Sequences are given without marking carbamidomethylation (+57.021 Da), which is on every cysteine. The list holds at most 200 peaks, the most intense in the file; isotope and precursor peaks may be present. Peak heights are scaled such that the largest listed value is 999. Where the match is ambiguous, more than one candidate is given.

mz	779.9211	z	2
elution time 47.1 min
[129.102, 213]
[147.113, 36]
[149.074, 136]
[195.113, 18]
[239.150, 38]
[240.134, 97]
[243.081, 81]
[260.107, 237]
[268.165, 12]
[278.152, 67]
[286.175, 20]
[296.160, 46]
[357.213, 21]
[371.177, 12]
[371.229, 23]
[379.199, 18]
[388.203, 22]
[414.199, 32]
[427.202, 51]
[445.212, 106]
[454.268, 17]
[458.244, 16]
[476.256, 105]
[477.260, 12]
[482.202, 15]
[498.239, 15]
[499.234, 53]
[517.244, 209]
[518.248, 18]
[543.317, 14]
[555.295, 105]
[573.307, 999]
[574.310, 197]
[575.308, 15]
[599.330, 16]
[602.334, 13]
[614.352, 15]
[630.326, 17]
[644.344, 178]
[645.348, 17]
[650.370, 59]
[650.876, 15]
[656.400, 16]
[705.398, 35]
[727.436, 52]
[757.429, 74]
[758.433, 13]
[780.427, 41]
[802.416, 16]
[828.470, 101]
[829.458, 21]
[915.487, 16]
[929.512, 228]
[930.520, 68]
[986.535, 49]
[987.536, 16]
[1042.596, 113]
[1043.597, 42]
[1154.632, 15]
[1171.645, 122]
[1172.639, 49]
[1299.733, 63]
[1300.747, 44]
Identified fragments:
147.113,y1
278.152,y2
379.199,y3
476.256,y4
573.307,y5
644.344,y6
757.429,y7
828.470,y8
929.512,y9
1042.596,y10
1171.645,y11
1299.733,y12
650.370,y12(2+)
260.107,b2
388.203,b3
517.244,b4
630.326,b5
802.416,b7
915.487,b8
986.535,b9
129.102,y1-H2O
458.244,y4-H2O
555.295,y5-H2O
705.398,y13-H2O(2+)
243.081,b2-NH3
371.177,b3-NH3
499.234,b4-H2O
602.334,a5
195.113,internal-PP
268.165,internal-ITA-H2O
286.175,internal-ITA
296.160,internal-PPT
357.213,internal-TALA
371.229,internal-KEI
427.202,internal-PPTM
477.260,y4+i
518.248,b4+i
574.310,y5+i
575.308,y5+2i
645.348,y6+i
650.876,y12(2+)+i
758.433,y7+i
930.520,y9+i
987.536,b9+i
1043.597,y10+i
1172.639,y11+i
1300.747,y12+i
Possible identities:
* MQKEITALAPPTMK (confident)
Mods: none
Chemical formula: C68H119N17O20S2
Calculated monoisotopic mass: 1557.8259 Da
Intensity explained: 86%
Cleavages seen: 12 of 13
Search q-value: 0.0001
Neutral mass: 1557.828 Da
Residues whose order the peaks leave open: M1-Q2

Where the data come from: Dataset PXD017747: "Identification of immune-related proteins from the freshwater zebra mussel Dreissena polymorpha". Organism: Dreissena polymorpha. The protease used was trypsin. Instrument of acquisition: Q Exactive HF.